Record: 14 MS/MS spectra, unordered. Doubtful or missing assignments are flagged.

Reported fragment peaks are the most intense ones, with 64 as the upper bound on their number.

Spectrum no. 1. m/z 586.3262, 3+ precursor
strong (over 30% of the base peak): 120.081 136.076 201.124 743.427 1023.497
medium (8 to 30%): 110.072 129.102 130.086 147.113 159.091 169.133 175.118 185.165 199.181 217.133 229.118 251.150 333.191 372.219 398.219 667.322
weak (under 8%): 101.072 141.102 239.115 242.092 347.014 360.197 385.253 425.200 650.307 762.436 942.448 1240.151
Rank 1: no confident match

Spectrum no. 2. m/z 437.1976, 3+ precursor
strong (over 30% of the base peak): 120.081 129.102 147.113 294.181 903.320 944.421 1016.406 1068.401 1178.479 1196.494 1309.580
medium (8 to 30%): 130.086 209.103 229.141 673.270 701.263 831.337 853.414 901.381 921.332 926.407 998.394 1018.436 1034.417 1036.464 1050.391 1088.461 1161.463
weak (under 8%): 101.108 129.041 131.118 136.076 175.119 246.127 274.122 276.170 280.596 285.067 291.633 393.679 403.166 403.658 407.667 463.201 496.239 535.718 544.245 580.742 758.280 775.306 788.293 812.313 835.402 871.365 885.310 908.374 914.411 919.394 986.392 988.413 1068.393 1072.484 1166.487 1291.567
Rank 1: not identified

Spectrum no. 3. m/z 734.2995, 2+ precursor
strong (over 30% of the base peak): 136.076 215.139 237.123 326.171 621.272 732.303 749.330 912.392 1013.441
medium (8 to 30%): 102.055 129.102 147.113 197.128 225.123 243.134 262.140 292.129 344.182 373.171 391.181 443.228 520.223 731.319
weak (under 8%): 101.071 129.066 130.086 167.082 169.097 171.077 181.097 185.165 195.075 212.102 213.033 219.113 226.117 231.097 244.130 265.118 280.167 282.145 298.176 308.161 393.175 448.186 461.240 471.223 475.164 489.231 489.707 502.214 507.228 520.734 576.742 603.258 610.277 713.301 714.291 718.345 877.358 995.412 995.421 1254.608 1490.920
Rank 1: KDESEEESEEEK
Assignment confidence: low
Annotation: 621.27 y5, 732.30 y6-H2O, 147.11 y1, 129.10 y1-H2O, 102.06 E immonium, 373.17 b3, 130.09 y1-NH3, 603.26 y5-H2O, 244.13 b2, 226.12 b2-H2O

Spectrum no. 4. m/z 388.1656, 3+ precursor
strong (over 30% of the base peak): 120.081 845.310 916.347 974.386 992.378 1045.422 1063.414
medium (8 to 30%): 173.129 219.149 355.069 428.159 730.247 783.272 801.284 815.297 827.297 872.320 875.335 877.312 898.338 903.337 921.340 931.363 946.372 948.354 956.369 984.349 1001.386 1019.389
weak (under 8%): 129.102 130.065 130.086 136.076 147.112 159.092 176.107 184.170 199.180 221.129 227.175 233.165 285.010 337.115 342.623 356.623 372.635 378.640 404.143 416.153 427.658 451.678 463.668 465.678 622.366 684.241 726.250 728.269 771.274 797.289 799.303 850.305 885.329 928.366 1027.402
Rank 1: unidentified

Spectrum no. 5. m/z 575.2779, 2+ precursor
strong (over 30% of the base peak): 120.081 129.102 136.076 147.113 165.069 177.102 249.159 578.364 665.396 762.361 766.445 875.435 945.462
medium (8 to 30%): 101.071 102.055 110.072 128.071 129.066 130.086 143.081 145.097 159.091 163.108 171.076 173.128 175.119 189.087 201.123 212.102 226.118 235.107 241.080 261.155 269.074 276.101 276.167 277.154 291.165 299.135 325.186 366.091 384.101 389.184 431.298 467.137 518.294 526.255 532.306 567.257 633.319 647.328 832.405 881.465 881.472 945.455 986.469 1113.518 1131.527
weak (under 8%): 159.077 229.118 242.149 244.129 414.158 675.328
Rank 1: no reliable match

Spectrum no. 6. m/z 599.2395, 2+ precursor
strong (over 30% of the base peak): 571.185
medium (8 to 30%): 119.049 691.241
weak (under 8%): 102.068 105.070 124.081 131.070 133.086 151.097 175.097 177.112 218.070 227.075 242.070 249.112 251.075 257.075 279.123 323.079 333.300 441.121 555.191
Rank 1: unknown

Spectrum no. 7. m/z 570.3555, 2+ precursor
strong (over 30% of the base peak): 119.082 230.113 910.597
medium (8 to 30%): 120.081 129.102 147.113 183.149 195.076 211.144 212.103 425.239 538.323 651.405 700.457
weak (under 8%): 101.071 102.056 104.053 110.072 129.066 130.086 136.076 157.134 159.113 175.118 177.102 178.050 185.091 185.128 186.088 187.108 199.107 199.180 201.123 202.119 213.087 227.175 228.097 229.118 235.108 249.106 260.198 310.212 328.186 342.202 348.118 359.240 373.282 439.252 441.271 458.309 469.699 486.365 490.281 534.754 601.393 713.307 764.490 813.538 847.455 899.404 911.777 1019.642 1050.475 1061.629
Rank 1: TQPIVDILLK
Assignment confidence: high
Modifications: none
Error: +0.3 ppm
Backbone bonds with an ion: 8 of 9
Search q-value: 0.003
Protein's organism: Danio rerio
Order not shown by the fragments: T1-Q2
Annotation: 910.60 y8, 230.11 b2, 700.46 y6, 425.24 int PIVD, 538.32 int PIVDI, 651.41 int PIVDIL, 147.11 y1, 129.10 y1-H2O, 212.10 b2-H2O, 813.54 y7, 260.20 y2, 486.37 y4, 328.19 int IVD, 310.21 int PIV, 130.09 y1-NH3, 213.09 b2-NH3, 373.28 y3, 441.27 int IVDI, 601.39 y5, 101.07 Q immonium, 202.12 a2, 342.20 int DIL

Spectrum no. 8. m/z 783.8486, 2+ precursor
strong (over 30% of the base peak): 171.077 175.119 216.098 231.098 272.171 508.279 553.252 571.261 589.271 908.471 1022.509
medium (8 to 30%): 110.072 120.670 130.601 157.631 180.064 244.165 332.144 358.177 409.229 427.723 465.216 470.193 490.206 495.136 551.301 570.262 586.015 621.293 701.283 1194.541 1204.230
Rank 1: NEEGDGGGGGGTAVHPR
Assignment confidence: fairly high
Modifications: none
Error: +0.5 ppm
Backbone bonds with an ion: 6 of 16
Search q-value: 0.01
Protein's organism: Danio rerio
Order not shown by the fragments: N1-E3, G4-D5, G8-V14
Annotation: 272.17 y2, 589.27 y14-NH3^2, 175.12 y1, 1022.51 y12, 216.10 a2, 908.47 y10, 409.23 y3, 1194.54 y14, 110.07 H immonium

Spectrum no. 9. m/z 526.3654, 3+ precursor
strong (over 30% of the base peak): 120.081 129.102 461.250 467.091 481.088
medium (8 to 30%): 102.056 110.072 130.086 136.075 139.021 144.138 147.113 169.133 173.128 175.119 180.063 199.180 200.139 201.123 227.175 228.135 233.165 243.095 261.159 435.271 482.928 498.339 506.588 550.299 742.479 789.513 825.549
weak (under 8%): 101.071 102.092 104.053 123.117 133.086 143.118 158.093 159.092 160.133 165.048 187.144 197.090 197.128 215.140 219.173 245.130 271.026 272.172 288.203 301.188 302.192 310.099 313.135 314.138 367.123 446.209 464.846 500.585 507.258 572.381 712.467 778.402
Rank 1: none found

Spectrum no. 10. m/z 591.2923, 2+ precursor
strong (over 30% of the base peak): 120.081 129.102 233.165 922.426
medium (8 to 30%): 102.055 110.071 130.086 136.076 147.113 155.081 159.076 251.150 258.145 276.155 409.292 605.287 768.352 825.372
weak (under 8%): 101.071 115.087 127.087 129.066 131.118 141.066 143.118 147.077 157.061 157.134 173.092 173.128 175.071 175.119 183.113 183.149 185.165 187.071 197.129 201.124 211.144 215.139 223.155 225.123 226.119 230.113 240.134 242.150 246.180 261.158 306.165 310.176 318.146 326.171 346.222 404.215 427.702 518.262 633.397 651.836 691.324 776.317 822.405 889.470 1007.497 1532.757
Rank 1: no confident match

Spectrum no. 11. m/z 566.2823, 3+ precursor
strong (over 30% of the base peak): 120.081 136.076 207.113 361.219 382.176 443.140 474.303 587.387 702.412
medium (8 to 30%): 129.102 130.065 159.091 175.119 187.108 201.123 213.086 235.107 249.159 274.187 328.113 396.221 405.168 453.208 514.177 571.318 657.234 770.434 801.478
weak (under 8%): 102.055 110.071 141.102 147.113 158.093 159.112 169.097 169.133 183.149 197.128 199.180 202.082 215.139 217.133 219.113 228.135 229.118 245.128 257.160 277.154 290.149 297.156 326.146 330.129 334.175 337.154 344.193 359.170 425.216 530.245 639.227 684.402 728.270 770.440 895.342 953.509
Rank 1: unidentified

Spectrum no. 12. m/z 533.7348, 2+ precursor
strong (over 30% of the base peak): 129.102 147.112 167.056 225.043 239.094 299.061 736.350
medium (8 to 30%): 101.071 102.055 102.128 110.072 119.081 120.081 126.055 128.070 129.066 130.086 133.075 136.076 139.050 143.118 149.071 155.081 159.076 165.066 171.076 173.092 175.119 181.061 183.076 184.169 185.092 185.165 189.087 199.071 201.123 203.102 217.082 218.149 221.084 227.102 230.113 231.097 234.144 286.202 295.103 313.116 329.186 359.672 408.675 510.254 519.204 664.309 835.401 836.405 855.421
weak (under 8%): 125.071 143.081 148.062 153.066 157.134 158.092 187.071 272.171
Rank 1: ESNPEYEAK
Assignment confidence: medium
Annotation: 736.35 y6, 147.11 y1, 129.10 y1-H2O, 102.06 a1, 130.09 y1-NH3, 218.15 y2, 199.07 b2-H2O, 510.25 y4, 189.09 a2, 217.08 b2, 201.12 y2-NH3, 313.12 b3-H2O, 136.08 Y immonium, 519.20 int PEYE, 359.67 y6-H2O^2

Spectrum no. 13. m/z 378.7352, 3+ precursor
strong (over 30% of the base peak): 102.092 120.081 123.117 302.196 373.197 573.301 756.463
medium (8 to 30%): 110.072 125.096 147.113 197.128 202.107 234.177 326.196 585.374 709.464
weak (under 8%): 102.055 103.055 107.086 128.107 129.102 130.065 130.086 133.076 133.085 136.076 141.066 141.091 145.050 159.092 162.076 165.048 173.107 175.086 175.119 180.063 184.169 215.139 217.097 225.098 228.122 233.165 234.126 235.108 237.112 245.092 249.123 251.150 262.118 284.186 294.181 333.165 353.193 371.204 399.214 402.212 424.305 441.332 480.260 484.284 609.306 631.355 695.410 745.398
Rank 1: no confident match

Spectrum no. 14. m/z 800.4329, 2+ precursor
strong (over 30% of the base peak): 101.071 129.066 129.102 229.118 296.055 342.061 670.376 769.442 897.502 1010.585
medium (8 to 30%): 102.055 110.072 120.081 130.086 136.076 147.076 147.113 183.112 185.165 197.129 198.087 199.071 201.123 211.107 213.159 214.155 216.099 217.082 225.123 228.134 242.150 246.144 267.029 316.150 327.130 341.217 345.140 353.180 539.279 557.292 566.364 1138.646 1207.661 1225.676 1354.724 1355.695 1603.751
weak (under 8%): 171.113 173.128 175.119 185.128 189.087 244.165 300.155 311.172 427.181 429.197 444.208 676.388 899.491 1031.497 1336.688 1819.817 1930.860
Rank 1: ISDLQLVGQELEQK
Assignment confidence: low
Alternatives: ISDQLLVGQELEQK [very low]
Annotation for the leading candidate: 769.44 b7, 101.07 Q immonium, 129.10 y1-H2O, 670.38 b6, 102.06 E immonium, 201.12 b2, 557.29 b5, 147.11 y1, 316.15 b3, 130.09 y1-NH3, 183.11 b2-H2O, 539.28 b5-H2O, 173.13 a2

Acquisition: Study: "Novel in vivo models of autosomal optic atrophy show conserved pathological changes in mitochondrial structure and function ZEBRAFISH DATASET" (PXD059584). Sample species: Danio rerio. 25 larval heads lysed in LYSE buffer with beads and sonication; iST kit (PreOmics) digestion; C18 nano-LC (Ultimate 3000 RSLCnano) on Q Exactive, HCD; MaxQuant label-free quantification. The protease used was trypsin. Mass spectrometer used: Q Exactive. Peaks come from MaxQuant's processed lists, in which most multiply charged fragments are given as 1+.